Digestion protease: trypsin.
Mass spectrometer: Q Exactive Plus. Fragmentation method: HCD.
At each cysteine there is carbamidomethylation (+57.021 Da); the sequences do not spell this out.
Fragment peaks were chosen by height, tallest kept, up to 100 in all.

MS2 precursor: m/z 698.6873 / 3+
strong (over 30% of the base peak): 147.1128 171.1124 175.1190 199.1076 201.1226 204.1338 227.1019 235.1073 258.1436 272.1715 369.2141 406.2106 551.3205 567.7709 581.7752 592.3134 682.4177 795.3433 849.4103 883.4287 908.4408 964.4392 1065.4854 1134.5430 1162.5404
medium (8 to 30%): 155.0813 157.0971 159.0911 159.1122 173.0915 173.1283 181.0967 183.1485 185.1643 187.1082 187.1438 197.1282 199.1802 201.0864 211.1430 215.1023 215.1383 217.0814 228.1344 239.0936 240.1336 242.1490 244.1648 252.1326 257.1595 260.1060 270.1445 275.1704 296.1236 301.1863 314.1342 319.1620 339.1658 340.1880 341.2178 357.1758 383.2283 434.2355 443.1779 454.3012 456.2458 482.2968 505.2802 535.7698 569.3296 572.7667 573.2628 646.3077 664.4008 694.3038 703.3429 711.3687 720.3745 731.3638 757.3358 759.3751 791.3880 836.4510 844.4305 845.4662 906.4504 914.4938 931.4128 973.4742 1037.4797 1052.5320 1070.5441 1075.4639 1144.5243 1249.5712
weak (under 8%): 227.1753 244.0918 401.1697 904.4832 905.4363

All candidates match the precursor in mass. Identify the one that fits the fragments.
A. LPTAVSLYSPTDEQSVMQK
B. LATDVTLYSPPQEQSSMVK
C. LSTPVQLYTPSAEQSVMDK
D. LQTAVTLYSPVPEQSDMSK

Answer: A
The matched b and y ions number 18 for A, 1 for B, 2 for C and 3 for D.

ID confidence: confident
Explained peaks:
mz,ion
406.2106,y3
147.1128,y1
964.4392,y8
592.3134,y5
369.2141,internal PTAV
1065.4854,y9
581.7752,y10 2+
551.3205,b6-H2O
258.1436,y2-NH3
1162.5404,y10
849.4103,y7
883.4287,y16-NH3 2+
682.4177,b7
720.3745,y6
569.3296,b6
270.1445,internal PTA
505.2802,y4
1144.5243,y10-H2O
664.4008,b7-H2O
914.4938,b9-H2O
314.1342,internal PTD
845.4662,b8
296.1236,internal PTD-H2O
703.3429,y6-NH3
252.1326,internal PTA-H2O
573.2628,y10-NH3 2+
183.1485,a2
211.1430,b2
383.2283,b4
257.1595,y2-H2O
443.1779,internal PTDE
1249.5712,y11
275.1704,y2
572.7667,y10-H2O 2+
454.3012,a5
482.2968,b5
456.2458,internal PTAVS